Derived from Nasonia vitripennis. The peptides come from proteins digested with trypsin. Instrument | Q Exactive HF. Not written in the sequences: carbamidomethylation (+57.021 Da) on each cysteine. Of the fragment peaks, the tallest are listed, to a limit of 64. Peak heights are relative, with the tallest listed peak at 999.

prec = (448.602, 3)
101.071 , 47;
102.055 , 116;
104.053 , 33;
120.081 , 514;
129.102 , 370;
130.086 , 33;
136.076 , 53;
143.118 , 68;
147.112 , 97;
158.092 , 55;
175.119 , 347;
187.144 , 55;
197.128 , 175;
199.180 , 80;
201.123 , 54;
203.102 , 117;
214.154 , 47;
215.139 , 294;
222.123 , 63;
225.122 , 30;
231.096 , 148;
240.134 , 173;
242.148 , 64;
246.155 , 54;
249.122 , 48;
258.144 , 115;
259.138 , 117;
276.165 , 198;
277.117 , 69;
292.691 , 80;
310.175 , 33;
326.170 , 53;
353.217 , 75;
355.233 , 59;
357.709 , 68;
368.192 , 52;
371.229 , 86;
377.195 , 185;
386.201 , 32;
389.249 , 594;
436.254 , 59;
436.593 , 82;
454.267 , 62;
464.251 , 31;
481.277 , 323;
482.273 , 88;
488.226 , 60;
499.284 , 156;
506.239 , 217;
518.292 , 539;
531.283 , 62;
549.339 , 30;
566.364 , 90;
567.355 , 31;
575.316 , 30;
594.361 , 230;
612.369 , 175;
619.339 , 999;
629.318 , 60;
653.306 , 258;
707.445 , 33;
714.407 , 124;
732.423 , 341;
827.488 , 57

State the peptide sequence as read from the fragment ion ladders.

The neutral mass calculated from the precursor m/z 448.602 and charge 3+ is 1342.784 Da.

y ladder as read from the C-terminus, with water plus a proton (19.018) as the base:
y1 175.119: +156.101 = R
y2 276.165: +101.046 = T
y3 389.249: +113.084 = L/I
y4 518.292: +129.043 = E
y5 619.339: +101.047 = T
y6 732.423: +113.084 = L/I
MH+ - last y ion: 611.37 = an unresolved gap

b ladder (N-terminus first), start = proton (1.007):
b2 258.144: +257.137 = possibly E + K, or R + T (order not shown)
b3 386.201: +128.057 = Q
b4 499.284: +113.083 = L/I
b5 612.369: +113.085 = L/I

What the steps support is (257.137 Da)QLLLTELTR; they leave the rest open. I and L are not distinguished.

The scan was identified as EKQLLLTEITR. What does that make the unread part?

257.137: EK, 257.138 by calculation
Peptide mass: 1342.782 Da (calculated).

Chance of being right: 0.99
Assigned peaks:
ion	m/z
y1	175.119
y2	276.165
y3	389.249
y4	518.292
y5	619.339
y5²⁺	310.175
y6	732.423
b2	258.144
b3	386.201
b4	499.284
b5	612.369
y1-NH3	158.092
y2-NH3	259.138
y6-H2O	714.407
y6-H2O²⁺	357.709
b2-H2O	240.134
b3-H2O	368.192
b4-H2O	481.277
b5-H2O	594.361
b6-H2O	707.445
a1	102.055
int. LT-CO	187.144
int. LT-H2O	197.128
int. TE-CO	203.102
int. QL-CO	214.154
int. LT	215.139
int. TE	231.096
int. QL	242.148
int. QLL	355.233
imm Q	101.071